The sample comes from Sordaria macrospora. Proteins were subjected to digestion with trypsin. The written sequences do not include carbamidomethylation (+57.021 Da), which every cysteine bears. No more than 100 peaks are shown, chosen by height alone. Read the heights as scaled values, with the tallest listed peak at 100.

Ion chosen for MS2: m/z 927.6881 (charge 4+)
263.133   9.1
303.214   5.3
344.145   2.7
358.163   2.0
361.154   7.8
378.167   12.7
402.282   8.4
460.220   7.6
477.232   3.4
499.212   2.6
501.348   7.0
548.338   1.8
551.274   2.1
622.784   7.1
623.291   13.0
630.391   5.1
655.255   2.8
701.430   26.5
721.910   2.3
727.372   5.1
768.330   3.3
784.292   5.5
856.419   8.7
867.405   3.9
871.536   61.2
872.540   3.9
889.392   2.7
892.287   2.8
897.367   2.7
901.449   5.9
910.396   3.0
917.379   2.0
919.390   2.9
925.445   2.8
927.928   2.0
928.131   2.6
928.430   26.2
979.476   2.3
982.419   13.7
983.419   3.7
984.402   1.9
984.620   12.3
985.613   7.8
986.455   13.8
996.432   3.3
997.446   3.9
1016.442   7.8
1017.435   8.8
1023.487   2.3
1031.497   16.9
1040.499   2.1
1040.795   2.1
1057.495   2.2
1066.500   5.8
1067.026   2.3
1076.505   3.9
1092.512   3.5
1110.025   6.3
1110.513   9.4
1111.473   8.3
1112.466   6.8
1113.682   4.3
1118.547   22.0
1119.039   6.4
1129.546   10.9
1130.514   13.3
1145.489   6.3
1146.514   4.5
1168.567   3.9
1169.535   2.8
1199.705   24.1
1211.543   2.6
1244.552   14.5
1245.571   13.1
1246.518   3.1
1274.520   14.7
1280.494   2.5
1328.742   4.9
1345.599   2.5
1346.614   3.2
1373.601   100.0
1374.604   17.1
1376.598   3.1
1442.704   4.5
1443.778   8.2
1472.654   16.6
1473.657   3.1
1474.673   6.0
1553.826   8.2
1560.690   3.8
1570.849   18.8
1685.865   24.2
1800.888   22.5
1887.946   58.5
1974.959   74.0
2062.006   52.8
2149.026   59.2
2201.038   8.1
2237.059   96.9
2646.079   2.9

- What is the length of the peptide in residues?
  It has 33 residues.

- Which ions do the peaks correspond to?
  y2 at 303.214, int DEV at 344.145, int IDE at 358.163, b3 at 378.167, y3 at 402.282, b4 at 477.232, y4 at 501.348, y10-NH3 2+ at 548.338, b10 2+ at 622.784, y5 at 630.391, y6 at 701.430, y13 2+ at 721.910, b6 at 727.372, b7 at 856.419, y8 at 871.536, y8 M+1 at 872.540, y18-NH3 2+ at 979.476, y9 at 984.620, b8 at 1016.442, y19 2+ at 1031.497, y20-NH3 2+ at 1066.500, y21-NH3 2+ at 1110.025, y21 2+ at 1118.547, y21 2+ M+1 at 1119.039, b9 at 1129.546, y11 at 1199.705, b10 at 1244.552, b22-NH3 2+ at 1246.518, y12 at 1328.742, a11 at 1345.599, b11 at 1373.601, b11 M+1 at 1374.604, b12 at 1472.654, b12 M+1 at 1473.657, y14-NH3 at 1553.826, y14 at 1570.849, y15 at 1685.865, y16 at 1800.888, y17 at 1887.946, y18 at 1974.959, y19 at 2062.006, y20 at 2149.026

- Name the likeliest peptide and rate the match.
  VYDVIHECIDEVSSSSSDDQNESQIGIAEVVKR
ID confidence: 99%

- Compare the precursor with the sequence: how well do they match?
  Expected m/z 927.6890; deviation -1.0 ppm.

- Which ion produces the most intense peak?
  At m/z 1373.601: b11, corresponding to the first 11 residues (VYDVIHECIDE), charge 1+.